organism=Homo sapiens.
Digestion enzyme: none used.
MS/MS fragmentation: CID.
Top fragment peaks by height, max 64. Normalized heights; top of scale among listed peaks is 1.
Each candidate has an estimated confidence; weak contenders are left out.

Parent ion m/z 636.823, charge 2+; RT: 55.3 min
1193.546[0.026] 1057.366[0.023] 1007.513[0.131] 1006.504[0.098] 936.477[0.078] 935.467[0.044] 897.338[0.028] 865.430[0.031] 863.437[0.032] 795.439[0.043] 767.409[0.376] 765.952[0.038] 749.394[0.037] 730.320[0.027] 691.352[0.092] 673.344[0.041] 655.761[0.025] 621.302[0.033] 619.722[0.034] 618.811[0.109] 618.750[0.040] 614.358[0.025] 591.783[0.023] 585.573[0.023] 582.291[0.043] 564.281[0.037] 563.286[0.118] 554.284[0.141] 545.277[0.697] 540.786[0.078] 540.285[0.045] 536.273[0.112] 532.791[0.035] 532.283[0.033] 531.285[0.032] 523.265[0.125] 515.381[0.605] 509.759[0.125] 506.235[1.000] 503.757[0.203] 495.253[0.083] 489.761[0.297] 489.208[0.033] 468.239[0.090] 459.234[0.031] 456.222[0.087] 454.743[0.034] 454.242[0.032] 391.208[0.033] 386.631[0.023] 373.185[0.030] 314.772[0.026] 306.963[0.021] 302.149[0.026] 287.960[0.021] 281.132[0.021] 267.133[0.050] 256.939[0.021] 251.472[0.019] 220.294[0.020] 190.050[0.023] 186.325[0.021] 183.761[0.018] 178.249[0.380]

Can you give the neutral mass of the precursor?
Evaluating 2 × (m/z − 1.00728) gives 1271.631 Da.

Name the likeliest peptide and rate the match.
RSFDKGPFATF
Posterior probability: 0.99

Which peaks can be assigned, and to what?
y2 (267.133), y5 (582.291), y7 (767.409), b3 (391.208), b4 (506.235), b6 (691.352), b8 (935.467), b8^2+ (468.239), b9 (1006.504), b9^2+ (503.757), b10^2+ (554.284), y5-H2O (564.281), y6-H2O (621.302), y7-H2O (749.394), b4-NH3 (489.208), b6-H2O (673.344), b8-H2O^2+ (459.234), b10-H2O^2+ (545.277), int. GPF (302.149), int. GPFA (373.185)

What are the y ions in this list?
y2, y5 and y7.

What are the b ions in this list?
b3, b4, b6, b8, b9 and b10.

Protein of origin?
WD repeat-containing protein 82 (WDR82, Q6UXN9), residues 177 to 187.